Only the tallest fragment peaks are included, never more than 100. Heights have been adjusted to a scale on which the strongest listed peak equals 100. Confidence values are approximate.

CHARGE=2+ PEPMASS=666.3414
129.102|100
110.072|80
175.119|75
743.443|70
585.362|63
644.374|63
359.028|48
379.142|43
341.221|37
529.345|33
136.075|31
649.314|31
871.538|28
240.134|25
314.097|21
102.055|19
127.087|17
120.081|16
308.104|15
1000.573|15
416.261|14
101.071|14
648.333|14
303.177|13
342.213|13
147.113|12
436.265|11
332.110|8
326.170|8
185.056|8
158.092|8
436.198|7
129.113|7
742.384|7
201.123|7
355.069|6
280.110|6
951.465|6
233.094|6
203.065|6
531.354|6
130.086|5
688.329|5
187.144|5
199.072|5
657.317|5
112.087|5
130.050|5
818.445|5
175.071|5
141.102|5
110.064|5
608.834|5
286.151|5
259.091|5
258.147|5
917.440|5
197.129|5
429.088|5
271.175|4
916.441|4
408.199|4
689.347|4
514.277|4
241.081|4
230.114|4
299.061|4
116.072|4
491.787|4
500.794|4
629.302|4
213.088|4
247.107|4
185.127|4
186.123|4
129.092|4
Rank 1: DSEEKVDIIQR (confident)
Molecular formula: C55H94N16O22
Backbone bonds with an ion: 10 of 10
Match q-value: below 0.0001
From protein: Dynein associated protein domain-containing protein (DPMN_098472, A0A9D4LER7)
Residues: 359-369
Neutral mass: 1330.668 Da
Order not fixed by the main ion series: none
Identified fragments:
101.07  Q immonium
102.06  E immonium
112.09  R-NH3 immonium
129.11  R immonium
158.09  y1-NH3
175.07  a2
175.12  y1
185.06  b2-H2O
203.07  b2
286.15  y2-NH3
303.18  y2
314.10  b3-H2O
332.11  b3
416.26  y3
436.27  y7++
491.79  y8-H2O++
500.79  y8++
529.35  y4
608.83  y10++
644.37  y5
688.33  b6
743.44  y6
871.54  y7
916.44  b8
917.44  b8 isotope
1000.57  y8

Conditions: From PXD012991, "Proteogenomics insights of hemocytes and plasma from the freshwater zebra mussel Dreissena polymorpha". The sample comes from Dreissena polymorpha. Protein digestion was performed with trypsin. Data acquired on Q Exactive.